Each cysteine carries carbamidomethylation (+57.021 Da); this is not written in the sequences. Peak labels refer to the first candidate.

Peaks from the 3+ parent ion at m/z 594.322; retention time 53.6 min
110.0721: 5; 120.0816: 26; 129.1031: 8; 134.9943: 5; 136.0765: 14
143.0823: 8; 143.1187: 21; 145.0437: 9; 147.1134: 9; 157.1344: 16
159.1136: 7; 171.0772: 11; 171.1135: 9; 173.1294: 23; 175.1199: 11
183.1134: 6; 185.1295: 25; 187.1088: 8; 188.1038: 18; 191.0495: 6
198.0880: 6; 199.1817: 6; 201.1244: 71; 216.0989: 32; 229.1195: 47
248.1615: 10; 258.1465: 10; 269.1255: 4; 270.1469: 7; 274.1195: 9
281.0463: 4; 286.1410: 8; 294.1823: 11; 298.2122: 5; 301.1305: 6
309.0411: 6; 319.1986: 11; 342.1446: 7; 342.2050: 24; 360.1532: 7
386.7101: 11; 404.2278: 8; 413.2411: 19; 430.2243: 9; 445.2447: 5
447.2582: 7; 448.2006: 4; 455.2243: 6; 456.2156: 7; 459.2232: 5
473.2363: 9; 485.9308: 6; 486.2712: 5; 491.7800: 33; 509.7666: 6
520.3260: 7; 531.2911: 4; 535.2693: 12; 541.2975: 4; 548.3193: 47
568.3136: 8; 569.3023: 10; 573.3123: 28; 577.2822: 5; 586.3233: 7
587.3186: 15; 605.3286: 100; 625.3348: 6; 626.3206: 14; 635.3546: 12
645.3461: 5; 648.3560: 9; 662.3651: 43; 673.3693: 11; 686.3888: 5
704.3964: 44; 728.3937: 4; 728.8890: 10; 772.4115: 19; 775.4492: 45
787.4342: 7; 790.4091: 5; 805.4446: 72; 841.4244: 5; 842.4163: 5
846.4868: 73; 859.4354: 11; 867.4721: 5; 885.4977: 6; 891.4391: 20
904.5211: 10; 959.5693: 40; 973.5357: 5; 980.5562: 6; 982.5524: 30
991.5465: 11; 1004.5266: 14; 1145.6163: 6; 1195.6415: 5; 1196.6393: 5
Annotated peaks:
- 147.1134: y1 +K
- 248.1615: y2 +T
- 319.1986: y3 +A
- 447.2582: y4 +Q
- 605.3286: y6 +GT
- 704.3964: y7 +V
- 805.4446: y8 +T
- 904.5211: y9 +V
- 991.5465: y10 +S
- 1195.6415: y12 +GF
- 216.0989: b2 +NT
- 360.1532: b4 +SG
- 473.2363: b5 +I
- 586.3233: b6 +L
- 790.4091: b8 +GF
- 129.1031: y1-H2O
- 587.3186: y6-H2O
- 686.3888: y7-H2O
- 787.4342: y8-H2O
- 973.5357: y10-H2O
- 198.0880: b2-H2O
- 342.1446: b4-H2O
- 455.2243: b5-H2O
- 456.2156: b5-NH3
- 568.3136: b6-H2O
- 625.3348: b7-H2O
- 626.3206: b7-NH3
- 859.4354: b9-H2O
- 188.1038: a2
- 445.2447: a5
- 258.1465: int(SGI)
- 120.0816: imm. F
- 1196.6393: y12 M+1
Sequences that fit:
- NTSGILGFSVTVGTQATK (secure)
Calculated mass: 1779.9367 Da | Protein: Nardilysin (NRDC, O43847) | Location: 968-985 | Organism: Homo sapiens | Measured neutral mass: 1779.944 Da

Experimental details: Sample: Homo sapiens. The proteins were cleaved with trypsin. Fragmented by HCD.